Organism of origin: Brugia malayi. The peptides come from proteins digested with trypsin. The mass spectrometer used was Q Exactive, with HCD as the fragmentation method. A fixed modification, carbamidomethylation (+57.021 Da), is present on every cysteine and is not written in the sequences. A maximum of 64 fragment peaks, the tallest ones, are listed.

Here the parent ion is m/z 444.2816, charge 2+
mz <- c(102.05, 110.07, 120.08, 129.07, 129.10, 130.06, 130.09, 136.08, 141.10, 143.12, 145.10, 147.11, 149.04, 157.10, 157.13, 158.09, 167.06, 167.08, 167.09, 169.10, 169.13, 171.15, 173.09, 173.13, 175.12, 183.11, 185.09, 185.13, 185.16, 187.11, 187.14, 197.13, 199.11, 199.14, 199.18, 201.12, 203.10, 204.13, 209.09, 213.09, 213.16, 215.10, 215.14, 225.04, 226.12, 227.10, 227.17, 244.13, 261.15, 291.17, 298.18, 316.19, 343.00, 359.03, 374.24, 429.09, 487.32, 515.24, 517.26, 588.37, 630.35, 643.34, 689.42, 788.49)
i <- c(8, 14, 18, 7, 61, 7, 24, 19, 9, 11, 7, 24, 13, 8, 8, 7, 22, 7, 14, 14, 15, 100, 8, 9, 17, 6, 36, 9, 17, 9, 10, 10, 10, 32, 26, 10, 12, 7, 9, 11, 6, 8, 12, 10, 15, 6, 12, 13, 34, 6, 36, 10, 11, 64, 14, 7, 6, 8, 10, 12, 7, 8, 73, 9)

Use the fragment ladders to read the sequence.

The precursor m/z of 444.2816 at charge 2+ translates to a neutral mass of 886.549 Da.

y ions, from the C-terminus, starting at water plus a proton (19.018):
y1 147.11: +128.09 = K
y2 261.15: +114.04 = N
y3 374.24: +113.09 = L/I
y4 487.32: +113.08 = L/I
y5 588.37: +101.05 = T
y6 689.42: +101.05 = T
y7 788.49: +99.07 = V
Step from the last y ion to MH+: 99.07 = V

This spectrum was matched to VVTTLINK, which has a computed mass of 886.549 Da. Caveat: nothing in these steps tells L from I.

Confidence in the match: very high
Peaks accounted for: y1-H2O (129.10); y1-NH3 (130.09); y1 (147.11); a2 (171.15); b2 (199.14); y2-NH3 (244.13); y2 (261.15); internal TTL-H2O (298.18); internal TTL (316.19); y3 (374.24); y4 (487.32); y5 (588.37); y6 (689.42); y7 (788.49)